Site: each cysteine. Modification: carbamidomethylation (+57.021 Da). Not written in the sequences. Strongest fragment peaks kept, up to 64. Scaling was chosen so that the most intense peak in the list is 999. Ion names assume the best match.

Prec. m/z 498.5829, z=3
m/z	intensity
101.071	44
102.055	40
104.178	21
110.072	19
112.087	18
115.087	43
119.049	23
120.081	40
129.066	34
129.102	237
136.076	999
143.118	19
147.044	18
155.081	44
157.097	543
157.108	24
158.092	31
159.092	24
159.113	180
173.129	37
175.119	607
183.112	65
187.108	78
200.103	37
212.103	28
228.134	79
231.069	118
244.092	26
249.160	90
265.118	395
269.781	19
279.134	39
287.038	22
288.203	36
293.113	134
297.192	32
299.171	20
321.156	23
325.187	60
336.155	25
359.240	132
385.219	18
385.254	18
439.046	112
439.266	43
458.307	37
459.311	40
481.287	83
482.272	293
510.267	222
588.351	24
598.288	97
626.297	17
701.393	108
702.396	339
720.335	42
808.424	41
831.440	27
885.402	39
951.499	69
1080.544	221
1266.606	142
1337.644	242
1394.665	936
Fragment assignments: Imm-Y 136.076, y13 1394.665, y1 175.119, b2 157.097, y12 1337.644, a2 129.102, y4 510.267, y9 1080.544, y11 1266.606, y10++ 598.288, b3 228.134, y8 951.499, int(GA-CO) 101.071, Imm-E 102.055, int(GAA) 200.103, int(GA) 129.066, y1-NH3 158.092, int(TAY) 336.155, y1-H2O 157.108, y2-NH3 321.156, b4 299.171, int(RID) 385.219, Imm-R-NH3 112.087
Best candidate: VGAADEGRIDTAYR
Reliability: very high
Elemental formula: C62H100N20O23
Monoisotopic mass: 1492.7270 Da
Precursor mass error: -0.1 ppm
Intensity explained: 61%
Backbone bonds with an ion: 8 of 13
Neutral mass: 1492.727 Da
Order not shown by the fragments: G7-D10, T11-Y13

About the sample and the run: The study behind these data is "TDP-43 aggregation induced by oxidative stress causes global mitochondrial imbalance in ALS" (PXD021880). The sample analysed here came from Mus musculus. The digest was prepared with trypsin. Spectrometer: Q Exactive HF. Note that fragments of known charge are reported as if singly charged.